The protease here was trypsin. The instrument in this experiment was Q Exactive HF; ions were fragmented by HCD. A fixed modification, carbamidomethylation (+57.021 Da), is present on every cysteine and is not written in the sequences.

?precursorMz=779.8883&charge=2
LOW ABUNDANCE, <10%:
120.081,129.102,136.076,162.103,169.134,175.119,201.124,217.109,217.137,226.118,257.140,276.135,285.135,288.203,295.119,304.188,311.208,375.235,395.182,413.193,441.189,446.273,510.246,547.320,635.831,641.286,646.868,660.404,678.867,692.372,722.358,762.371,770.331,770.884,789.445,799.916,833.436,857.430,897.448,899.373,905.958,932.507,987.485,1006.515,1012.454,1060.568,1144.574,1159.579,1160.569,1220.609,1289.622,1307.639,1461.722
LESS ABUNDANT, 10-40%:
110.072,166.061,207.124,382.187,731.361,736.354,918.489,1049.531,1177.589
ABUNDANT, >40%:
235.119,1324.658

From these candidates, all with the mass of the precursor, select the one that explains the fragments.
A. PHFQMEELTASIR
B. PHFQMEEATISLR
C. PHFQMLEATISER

Which one? A, PHFQMEELTASIR. Matched b and y ions: 20 for A, 17 for B and 11 for C.

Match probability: 0.99
Peak annotations:
y1 175.12
y2 288.20
y3 375.24
y4 446.27
y5 547.32
y6 660.40
y7 789.45
y8 918.49
y9 1049.53
y10 1177.59
y11 1324.66
y12 1461.72
y12 2+ 731.36
b2 235.12
b3 382.19
b4 510.25
b5 641.29
b6 770.33
b7 899.37
b8 1012.45
y10-H2O 1159.58
y10-NH3 1160.57
y11-NH3 1307.64
y12-H2O 2+ 722.36
b2-H2O 217.11
b7-H2O 2+ 441.19
a2 207.12
parent-H2O 2+ 770.88
SI internal 201.12
HF-CO internal 257.14
FQ internal 276.14
HF internal 285.14
HFQ internal 413.19
Imm-H 110.07
Imm-F 120.08